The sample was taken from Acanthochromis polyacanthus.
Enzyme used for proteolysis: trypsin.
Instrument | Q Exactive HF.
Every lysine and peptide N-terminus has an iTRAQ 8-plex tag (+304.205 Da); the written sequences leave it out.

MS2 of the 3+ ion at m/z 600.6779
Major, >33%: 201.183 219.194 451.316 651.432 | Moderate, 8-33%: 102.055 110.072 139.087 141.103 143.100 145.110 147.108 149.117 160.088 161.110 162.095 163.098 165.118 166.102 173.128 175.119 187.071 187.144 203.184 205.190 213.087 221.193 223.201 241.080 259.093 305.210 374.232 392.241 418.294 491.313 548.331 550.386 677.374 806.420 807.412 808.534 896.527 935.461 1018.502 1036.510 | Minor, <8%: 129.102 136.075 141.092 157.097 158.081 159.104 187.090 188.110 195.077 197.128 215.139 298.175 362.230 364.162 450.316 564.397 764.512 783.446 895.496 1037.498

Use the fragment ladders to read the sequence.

The precursor, m/z 600.6779 with charge state 3+, has neutral mass 1799.012 Da.

y series (read from the C-terminus; start 19.018, water plus a proton):
y1 451.316: +432.298 = K(+304.21)
y2 550.386: +99.070 = V
y3 651.432: +101.046 = T
y4 764.512: +113.080 = L/I
Final y -> MH+: 1035.51 = an unresolved gap

b ions, from the N-terminus, starting at a proton (1.007):
b1 392.241: +391.234 = S with the terminal +304.21
b2 491.313: +99.072 = V
b3 548.331: +57.018 = G
b4 677.374: +129.043 = E
b5 806.420: +129.046 = E
b6 935.461: +129.041 = E
b7 1036.510: +101.049 = T

The peptide that matches is SVGEEETLTVK, with a calculated mass of 1799.014 Da. The mass differences alone cannot distinguish L from I.

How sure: very strong
Identified fragments: 451.316: y1; 651.432: y3; 935.461: b6; 550.386: y2; 677.374: b4; 806.420: b5; 102.055: immonium E; 305.210: cleaved tag; 1018.502: b7-18; 491.313: b2; 392.241: b1; 1036.510: b7; 548.331: b3; 764.512: y4